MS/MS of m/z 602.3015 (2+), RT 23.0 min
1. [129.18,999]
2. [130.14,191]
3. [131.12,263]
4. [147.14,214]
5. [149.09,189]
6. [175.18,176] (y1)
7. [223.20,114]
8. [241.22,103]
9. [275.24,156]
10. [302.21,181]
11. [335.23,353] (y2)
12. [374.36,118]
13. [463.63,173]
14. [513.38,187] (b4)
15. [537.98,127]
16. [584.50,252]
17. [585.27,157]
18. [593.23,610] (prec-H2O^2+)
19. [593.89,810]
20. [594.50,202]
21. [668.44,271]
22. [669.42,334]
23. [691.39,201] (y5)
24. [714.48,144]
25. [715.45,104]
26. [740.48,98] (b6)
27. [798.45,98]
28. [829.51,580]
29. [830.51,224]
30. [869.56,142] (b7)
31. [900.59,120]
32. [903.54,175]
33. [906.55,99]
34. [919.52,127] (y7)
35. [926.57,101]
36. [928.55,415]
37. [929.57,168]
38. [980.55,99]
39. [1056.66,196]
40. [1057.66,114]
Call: QRIDVQEC(+57.02)R 0.99
Error: +4.9 ppm; Explained intensity: 20%; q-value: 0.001

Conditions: Organism of origin: Trypanosoma brucei. Biotin labelling (100 µM, 20 min), mitochondrial isolation, streptavidin bead pulldown, SDS-aided on-bead precipitation and trypsin digestion; nano-LC on a 65 cm CSH C18 column, Orbitrap Fusion Lumos, DDA with HCD and ion trap MS2. The sample: strain: procyclic form 29-13; material: mitochondrial extract; extract: streptavidin pulldown of biotinylated proteins; genotype: parental (no TurboID). The proteins had been digested by trypsin. Peptides were fragmented with HCD and the spectra were recorded on Orbitrap Fusion Lumos. The fragment scans are low resolution (about ±0.5 m/z).